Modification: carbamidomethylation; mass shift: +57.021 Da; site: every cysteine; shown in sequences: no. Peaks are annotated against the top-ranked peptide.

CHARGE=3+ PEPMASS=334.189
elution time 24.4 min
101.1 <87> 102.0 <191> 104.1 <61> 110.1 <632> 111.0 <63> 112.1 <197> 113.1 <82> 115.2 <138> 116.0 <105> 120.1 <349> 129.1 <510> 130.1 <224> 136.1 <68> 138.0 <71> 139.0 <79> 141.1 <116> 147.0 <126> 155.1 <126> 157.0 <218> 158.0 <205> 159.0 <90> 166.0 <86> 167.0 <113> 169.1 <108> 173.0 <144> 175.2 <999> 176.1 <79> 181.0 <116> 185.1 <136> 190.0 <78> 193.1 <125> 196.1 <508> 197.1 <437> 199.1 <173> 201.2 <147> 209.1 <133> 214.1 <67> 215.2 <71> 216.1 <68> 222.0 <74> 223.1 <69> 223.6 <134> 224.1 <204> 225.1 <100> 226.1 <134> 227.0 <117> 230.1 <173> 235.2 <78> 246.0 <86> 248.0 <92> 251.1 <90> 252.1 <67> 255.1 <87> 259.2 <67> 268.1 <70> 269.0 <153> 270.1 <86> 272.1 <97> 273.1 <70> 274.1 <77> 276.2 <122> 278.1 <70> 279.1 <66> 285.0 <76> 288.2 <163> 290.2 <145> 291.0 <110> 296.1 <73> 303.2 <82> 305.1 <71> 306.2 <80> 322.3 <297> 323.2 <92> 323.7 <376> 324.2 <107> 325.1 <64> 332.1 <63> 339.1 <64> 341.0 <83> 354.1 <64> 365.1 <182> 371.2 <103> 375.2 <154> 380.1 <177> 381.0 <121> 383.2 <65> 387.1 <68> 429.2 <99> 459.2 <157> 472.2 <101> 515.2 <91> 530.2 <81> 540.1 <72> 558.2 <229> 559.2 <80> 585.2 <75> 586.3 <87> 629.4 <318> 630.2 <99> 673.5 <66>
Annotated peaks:
m/z 175.2: y1 +R
m/z 290.2: y2 +D
m/z 288.2: y4++ +ER
m/z 323.7: y5++ +A
Proposed peptides:
  QLLAERDR (prob. 0.99)
Monoisotopic mass: 999.5461 Da | Intensity explained: 12% | Bond coverage: 4 of 7 | From protein: Malate synthase G (glcB, P37330) | Taxon: Escherichia coli | Residues the ladder does not order: Q1-L3, E5-R6

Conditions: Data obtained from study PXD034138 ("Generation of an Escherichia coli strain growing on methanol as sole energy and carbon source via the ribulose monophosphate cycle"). Species sampled: Escherichia coli. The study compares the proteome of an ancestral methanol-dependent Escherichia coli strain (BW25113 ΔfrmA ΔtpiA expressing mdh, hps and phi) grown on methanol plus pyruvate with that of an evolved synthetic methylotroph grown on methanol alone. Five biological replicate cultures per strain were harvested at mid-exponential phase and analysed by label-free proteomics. Protease for the digest: trypsin. Instrument used: Orbitrap Fusion Lumos. MS2 resolution: low (0.5 m/z tolerance).